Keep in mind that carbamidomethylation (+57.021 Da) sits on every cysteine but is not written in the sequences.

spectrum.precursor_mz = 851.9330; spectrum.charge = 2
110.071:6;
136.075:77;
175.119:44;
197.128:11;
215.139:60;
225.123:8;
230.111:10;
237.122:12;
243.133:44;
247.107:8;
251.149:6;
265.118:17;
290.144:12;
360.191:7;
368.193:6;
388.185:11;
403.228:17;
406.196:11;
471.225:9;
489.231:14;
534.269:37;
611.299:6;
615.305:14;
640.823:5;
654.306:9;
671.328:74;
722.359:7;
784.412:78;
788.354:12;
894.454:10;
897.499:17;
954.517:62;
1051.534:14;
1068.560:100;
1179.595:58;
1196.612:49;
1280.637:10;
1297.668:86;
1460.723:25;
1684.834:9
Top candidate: ELYTQNGILHMLDR
Assignment confidence: confident
Mods: none; Precursor mass error: +0.4 ppm; Precursor neutral mass: 1701.851 Da; Order taken from the database: E1-L2
Explained peaks: 1068.560 [y9], 1297.668 [y11], 784.412 [y6], 136.075 [imm(Y)], 671.328 [y5], 954.517 [y8], 215.139 [a2], 1179.595 [y10-NH3], 1196.612 [y10], 175.119 [y1], 243.133 [b2], 534.269 [y4], 1460.723 [y12], 897.499 [y7], 265.118 [int. YT], 403.228 [y3], 1051.534 [y9-NH3], 489.231 [b4-H2O], 290.144 [y2], 237.122 [int. YT-CO], 788.354 [b7-H2O], 388.185 [b3-H2O], 406.196 [b3], 230.111 [int. TQ], 1280.637 [y11-NH3], 654.306 [y5-NH3], 225.123 [b2-H2O], 247.107 [int. YT-H2O], 722.359 [y12-NH3^2], 110.071 [imm(H)], 251.149 [int. LH], 640.823 [y11-NH3^2]

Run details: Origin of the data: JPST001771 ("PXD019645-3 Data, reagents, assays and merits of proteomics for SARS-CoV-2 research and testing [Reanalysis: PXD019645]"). The study provides deep proteomes of cell line models used in SARS-CoV-2 research (Calu-3, Caco-2, ACE2-transfected A549, Vero E6) and follows proteome changes upon SARS-CoV-2 infection of Vero E6 cells. It also builds spectral libraries for DIA and PRM assays of viral proteins. The digesting enzyme was trypsin. MS/MS acquired on Orbitrap Fusion Lumos.